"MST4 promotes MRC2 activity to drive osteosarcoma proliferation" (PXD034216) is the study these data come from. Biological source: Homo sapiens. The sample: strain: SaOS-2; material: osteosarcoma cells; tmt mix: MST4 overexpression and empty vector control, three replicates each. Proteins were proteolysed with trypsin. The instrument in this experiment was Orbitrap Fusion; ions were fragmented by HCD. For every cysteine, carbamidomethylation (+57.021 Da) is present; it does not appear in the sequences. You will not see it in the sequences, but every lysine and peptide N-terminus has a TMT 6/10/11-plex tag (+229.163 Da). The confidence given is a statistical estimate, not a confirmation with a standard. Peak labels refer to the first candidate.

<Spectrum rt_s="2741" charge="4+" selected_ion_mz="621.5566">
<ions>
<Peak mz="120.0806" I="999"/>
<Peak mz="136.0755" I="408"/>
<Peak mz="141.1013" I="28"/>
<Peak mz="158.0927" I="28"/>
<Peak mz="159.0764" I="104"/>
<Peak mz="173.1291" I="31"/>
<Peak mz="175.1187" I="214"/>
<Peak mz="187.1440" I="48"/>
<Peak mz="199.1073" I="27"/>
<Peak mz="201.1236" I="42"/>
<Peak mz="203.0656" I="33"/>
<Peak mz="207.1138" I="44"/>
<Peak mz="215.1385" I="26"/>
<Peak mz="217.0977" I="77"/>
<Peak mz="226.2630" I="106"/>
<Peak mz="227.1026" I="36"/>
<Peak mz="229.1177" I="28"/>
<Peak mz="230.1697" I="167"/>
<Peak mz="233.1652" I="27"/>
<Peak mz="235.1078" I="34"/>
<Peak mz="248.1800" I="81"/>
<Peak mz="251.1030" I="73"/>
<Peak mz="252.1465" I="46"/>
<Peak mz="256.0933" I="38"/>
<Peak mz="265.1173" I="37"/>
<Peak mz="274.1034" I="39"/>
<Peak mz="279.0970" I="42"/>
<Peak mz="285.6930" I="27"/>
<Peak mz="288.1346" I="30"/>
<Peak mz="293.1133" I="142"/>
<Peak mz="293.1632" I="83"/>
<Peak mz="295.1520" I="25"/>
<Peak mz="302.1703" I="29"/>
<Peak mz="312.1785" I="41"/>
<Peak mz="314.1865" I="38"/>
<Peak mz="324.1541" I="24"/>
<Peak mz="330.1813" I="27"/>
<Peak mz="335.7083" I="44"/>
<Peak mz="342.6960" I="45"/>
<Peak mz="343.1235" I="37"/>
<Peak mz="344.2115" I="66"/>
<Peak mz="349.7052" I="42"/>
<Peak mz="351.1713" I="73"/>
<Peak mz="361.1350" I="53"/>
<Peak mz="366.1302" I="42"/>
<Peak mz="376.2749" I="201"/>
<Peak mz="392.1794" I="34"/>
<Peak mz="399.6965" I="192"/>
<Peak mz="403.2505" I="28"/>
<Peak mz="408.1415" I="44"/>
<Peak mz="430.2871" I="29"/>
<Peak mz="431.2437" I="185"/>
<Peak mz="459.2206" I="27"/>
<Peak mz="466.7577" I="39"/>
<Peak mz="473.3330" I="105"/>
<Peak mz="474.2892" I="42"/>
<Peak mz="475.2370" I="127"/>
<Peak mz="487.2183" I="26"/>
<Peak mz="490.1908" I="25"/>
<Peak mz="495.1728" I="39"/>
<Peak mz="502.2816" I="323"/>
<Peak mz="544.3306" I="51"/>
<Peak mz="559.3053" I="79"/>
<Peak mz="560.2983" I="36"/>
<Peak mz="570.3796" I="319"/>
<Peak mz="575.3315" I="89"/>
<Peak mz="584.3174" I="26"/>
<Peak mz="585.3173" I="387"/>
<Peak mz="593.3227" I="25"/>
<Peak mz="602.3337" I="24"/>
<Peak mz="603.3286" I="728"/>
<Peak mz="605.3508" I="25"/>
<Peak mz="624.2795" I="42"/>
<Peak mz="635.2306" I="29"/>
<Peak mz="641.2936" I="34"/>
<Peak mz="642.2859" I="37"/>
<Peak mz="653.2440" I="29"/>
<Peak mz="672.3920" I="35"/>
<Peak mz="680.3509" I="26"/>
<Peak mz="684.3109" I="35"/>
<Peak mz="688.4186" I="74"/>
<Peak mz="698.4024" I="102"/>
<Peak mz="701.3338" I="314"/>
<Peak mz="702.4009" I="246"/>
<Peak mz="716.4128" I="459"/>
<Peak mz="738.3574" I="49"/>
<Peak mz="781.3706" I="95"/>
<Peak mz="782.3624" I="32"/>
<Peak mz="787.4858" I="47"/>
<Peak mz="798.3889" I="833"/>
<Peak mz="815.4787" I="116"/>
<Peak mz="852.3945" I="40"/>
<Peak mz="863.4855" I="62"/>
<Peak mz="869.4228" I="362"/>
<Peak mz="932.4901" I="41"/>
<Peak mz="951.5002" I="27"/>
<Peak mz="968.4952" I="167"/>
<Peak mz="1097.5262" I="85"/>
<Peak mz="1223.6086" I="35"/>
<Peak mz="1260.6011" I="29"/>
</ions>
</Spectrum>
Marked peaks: y1 = 175.12, y2 = 312.18, y3 = 475.24, y5 = 701.33, y5 2+ = 351.17, y6 = 798.39, y6 2+ = 399.70, y7 = 869.42, y8 = 968.50, y9 = 1097.53, y10 = 1260.60, b1 = 344.21, b2 = 431.24, b3 = 502.28, b4 = 603.33, b5 = 716.41, b6 = 863.49, b10 = 1223.61, y1-NH3 = 158.09, y2-NH3 = 295.15, y5-NH3 = 684.31, y6-NH3 = 781.37, y7-NH3 = 852.39, b4-H2O = 585.32, b5-H2O = 698.40, b7-H2O = 932.49, a2 = 403.25, a3 = 474.29, a4 = 575.33, a5 = 688.42, internal-SA = 159.08, internal-TL-CO = 187.14, internal-PE-CO = 199.11, internal-EV-CO = 201.12, internal-SD = 203.07, internal-FS-CO = 207.11, internal-TL = 215.14, internal-FS-H2O = 217.10, internal-PE = 227.10, internal-EV = 229.12, internal-FS = 235.11, internal-DY-CO = 251.10, internal-ASD-H2O = 256.09, internal-YE-CO = 265.12, internal-ASD = 274.10, internal-DY = 279.10, internal-YE = 293.11, internal-PPE = 324.15, internal-SASD = 361.14, internal-SDY = 366.13, internal-YEV = 392.18, internal-DYE = 408.14, internal-PPEY = 487.22, internal-SDYE = 495.17, internal-PPEYH = 624.28, imm. F = 120.08, imm. Y = 136.08, intact tag = 230.17
Top candidate: NSATLFSASDYEVAPPEYHR
Estimated confidence: 0.99
Mods: only the fixed ones; Molecular formula: C108[13C]4H164N27[15N]O36; Theoretical neutral mass: 2482.1968 Da; Precursor error: +0.2 ppm; Intensity explained: 77%; Cleavages seen: 15 of 19; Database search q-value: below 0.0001; From protein: Mortality factor 4-like protein 1 (MORF4L1, Q9UBU8); Position in protein: 340-359; Observed mass: 2482.197 Da